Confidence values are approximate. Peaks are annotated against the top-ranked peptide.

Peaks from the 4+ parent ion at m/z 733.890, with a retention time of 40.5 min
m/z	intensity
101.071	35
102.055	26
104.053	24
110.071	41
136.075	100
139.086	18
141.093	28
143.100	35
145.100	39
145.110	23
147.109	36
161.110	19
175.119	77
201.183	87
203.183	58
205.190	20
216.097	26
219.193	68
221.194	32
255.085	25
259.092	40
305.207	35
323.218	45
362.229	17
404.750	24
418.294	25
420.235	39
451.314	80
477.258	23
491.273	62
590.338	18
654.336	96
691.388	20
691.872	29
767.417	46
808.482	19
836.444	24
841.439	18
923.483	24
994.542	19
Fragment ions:
- y1, 175.12
- y4, 808.48
- y4^2+, 404.75
- y6, 994.54
- y10^2+, 691.87
- y13^2+, 841.44
- b1, 362.23
- b2, 491.27
- b3, 654.34
- b4, 767.42
- b5, 836.44
- b6, 923.48
- Imm-Q, 101.07
- Imm-E, 102.06
- Imm-M, 104.05
- Imm-Y, 136.08
Candidates: {"[+304.2054]-GEYLS[-18.0106]SSQLDALSAMVADSNK[+304.2054]R": 0.35, "[+304.2054]-GEYLSS[-18.0106]SQLDALSAMVADSNK[+304.2054]R": 0.25, "[+304.2054]-GEYLSSS[-18.0106]QLDALSAMVADSNK[+304.2054]R": 0.25}
The site of the modification is ambiguous.
Organism: Microcystis aeruginosa

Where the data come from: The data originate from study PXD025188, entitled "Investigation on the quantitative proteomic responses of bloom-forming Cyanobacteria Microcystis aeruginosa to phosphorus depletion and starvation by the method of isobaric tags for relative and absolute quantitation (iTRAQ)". The sample was sourced from Microcystis aeruginosa. Sample conditions: strain: FACHB-905; material: cells; medium: BG-11 with varied phosphorus; time: 7 days; mixed conditions: phosphorus 5.4 mg/L (2 replicates), 0.054 mg/L (3 replicates), 0 mg/L (3 replicates); fraction: SCX fraction 10. Digestion of the proteins employed trypsin. Mass spectrometer: Q Exactive HF. Fragmentation method: HCD.